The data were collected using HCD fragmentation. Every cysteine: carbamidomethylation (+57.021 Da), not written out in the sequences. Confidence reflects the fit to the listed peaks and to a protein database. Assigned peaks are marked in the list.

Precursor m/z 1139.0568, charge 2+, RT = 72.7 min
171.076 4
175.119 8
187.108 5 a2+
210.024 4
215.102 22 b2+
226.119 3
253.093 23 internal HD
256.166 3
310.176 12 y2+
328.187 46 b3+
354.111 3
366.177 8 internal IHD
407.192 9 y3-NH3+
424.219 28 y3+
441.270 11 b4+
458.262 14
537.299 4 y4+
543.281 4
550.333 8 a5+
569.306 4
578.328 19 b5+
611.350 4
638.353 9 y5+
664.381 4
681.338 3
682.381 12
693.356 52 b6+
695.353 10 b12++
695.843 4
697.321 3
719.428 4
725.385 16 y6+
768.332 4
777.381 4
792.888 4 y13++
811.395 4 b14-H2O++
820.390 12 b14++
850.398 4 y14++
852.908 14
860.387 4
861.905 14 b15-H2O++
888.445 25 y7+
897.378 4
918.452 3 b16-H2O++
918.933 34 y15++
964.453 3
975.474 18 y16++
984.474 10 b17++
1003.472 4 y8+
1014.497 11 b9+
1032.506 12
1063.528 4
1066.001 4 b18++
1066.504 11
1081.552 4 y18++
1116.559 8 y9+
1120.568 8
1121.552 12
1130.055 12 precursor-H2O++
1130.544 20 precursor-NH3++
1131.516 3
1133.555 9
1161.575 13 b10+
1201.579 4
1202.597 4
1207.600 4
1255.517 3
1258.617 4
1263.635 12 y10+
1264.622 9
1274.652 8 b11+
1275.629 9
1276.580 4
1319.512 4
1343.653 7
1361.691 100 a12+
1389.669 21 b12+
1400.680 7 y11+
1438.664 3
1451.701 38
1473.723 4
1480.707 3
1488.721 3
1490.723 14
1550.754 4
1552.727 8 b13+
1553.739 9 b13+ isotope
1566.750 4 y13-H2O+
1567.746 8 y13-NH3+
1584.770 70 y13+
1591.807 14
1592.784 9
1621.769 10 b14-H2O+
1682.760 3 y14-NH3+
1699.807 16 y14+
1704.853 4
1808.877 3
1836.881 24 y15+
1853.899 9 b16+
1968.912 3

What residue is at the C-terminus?
The residue is lysine (K).

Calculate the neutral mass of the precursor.
Subtract 1.00728 from the m/z and multiply the result by 2: 2276.099 Da.

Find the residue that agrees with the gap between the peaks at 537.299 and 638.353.
Spacing 101.054 -> threonine (T), residue mass 101.048.

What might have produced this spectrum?
#1 DVLIHDPSHFLN[Deamidated]YSTINYK: 99%

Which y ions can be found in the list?
y2, y3, y4, y5, y6, y7, y8, y9, y10, y11, y13, y14, y15, y16 and y18.

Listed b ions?
b2, b3, b4, b5, b6, b9, b10, b11, b12, b13, b14, b16, b17 and b18.

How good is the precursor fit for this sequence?
Error in ppm: -5.4 (calculated m/z 1139.0630).

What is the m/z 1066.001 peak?
m/z 1066.001 is assigned as b18++, that is, the first 18 residues (DVLIHDPSHFLNYSTINY), charge 2+.